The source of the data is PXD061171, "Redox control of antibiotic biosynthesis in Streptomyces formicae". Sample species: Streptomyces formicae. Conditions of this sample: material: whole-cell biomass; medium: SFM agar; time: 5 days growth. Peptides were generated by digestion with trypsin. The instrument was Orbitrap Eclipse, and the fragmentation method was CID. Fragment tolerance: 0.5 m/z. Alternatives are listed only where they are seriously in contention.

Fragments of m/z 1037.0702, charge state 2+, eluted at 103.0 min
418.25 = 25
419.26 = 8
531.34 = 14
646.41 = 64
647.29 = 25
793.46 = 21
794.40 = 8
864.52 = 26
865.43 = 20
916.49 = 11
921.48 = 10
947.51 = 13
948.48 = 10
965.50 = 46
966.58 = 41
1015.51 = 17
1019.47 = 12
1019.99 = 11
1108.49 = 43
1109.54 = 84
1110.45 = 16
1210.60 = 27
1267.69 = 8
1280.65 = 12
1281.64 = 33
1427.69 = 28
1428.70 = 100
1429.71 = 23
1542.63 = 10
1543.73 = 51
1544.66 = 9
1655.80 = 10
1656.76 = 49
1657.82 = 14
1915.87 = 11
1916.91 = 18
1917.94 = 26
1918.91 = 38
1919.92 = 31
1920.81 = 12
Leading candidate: (tmtpro)-LIDFATPGFYVEQLR
Match probability: 99%
Mods: a TMTpro tag on the N-terminus; Molecular formula: C92[13C]7H150N20[15N]2O26; Calculated mass: 2072.1267 Da; Mass error: -0.4 ppm; Bond coverage: 6 of 14; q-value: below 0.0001; Protein: Dimethylglycine N-methyltransferase (KY5_7985c, A0A291QND0); Location: 194-208; Observed mass: 2072.126 Da; Order not shown by the fragments: P7-R15
Peak identities: 1108.49 y9 | 1280.65 y11 | 1427.69 y12 | 1542.63 y13 | 1655.80 y14 | 418.25 b1 | 531.34 b2 | 646.41 b3 | 793.46 b4 | 864.52 b5 | 965.50 b6 | 947.51 b6-18 | 419.26 b1 M+1 | 647.29 b3 M+1 | 794.40 b4 M+1